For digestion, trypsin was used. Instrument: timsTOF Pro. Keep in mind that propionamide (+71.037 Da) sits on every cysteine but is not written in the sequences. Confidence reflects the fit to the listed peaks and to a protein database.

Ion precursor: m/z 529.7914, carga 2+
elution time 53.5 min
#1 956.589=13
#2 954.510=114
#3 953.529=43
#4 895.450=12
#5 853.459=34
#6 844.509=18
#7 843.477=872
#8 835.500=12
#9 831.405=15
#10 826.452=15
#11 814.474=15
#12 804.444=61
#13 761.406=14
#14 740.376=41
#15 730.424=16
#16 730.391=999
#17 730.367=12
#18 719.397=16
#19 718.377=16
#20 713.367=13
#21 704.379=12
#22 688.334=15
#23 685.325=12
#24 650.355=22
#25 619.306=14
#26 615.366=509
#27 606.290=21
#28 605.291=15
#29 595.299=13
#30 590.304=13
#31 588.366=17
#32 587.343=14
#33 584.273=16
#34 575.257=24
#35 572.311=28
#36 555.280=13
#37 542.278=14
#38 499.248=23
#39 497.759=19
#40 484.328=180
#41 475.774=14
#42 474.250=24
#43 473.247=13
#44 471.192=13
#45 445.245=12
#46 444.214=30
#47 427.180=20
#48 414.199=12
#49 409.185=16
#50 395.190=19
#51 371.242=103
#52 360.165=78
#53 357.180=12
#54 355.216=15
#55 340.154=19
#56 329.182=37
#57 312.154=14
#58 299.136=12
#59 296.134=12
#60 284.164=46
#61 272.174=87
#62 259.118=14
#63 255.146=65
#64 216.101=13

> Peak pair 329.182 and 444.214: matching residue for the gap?
Taking the difference yields 115.032, in agreement with aspartate (D), residue mass 115.027.

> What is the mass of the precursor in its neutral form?
By the relation M = (m/z − 1.00728) × 2, M is 1057.568 Da.

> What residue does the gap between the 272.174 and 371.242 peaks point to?
Gap of 99.068 observed, consistent with residue mass 99.068 for valine (V).

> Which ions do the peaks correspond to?
272.174 [y2], 371.242 [y3], 484.328 [y4], 615.366 [y5], 730.391 [y6], 843.477 [y7], 216.101 [b2], 329.182 [b3], 444.214 [b4], 575.257 [b5], 688.334 [b6], 255.146 [y2-NH3], 713.367 [y6-NH3], 357.180 [y6-NH3++], 826.452 [y7-NH3], 953.529 [y8-H2O], 954.510 [y8-NH3], 312.154 [b3-NH3], 427.180 [b4-NH3], 473.247 [internal IDML]

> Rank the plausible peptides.
SQIDMLVPR (very strong, 99%)